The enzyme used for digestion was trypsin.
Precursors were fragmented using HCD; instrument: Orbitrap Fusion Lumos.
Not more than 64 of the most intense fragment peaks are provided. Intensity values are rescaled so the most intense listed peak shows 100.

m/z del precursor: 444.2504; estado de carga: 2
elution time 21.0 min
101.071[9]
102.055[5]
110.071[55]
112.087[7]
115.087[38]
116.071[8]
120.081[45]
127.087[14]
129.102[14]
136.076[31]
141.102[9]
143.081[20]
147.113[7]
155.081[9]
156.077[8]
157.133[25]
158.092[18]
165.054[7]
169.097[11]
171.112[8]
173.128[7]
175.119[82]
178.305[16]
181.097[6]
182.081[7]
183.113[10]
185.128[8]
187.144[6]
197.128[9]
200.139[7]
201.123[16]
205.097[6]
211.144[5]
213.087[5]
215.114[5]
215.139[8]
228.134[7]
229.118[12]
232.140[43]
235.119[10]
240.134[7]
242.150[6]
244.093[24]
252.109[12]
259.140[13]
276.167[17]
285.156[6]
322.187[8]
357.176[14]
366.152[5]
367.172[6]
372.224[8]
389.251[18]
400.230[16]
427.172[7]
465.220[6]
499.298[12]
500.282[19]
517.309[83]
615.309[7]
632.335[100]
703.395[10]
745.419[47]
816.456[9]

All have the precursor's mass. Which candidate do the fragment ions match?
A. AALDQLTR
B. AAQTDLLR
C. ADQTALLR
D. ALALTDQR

The answer is AALDQLTR, option A. b and y ions with a match: 8 for A, 4 for B, 2 for C and 4 for D.

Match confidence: 0.99
Fragment ions:
Q immonium	101.071
R-NH3 immonium	112.087
a(2)	115.087
b(2)	143.081
int AL-CO	157.133
y(1)-NH3	158.092
y(1)	175.119
int AL	185.128
int LT-CO	187.144
int LT-H2O	197.128
int LD-CO	201.123
int LT	215.139
int LD	229.118
int QL	242.150
int DQ	244.093
y(2)-NH3	259.140
y(2)	276.167
int LDQ	357.176
y(3)-NH3	372.224
y(3)	389.251
y(4)-H2O	499.298
y(4)-NH3	500.282
y(4)	517.309
y(5)-NH3	615.309
y(5)	632.335
y(6)	745.419
y(7)	816.456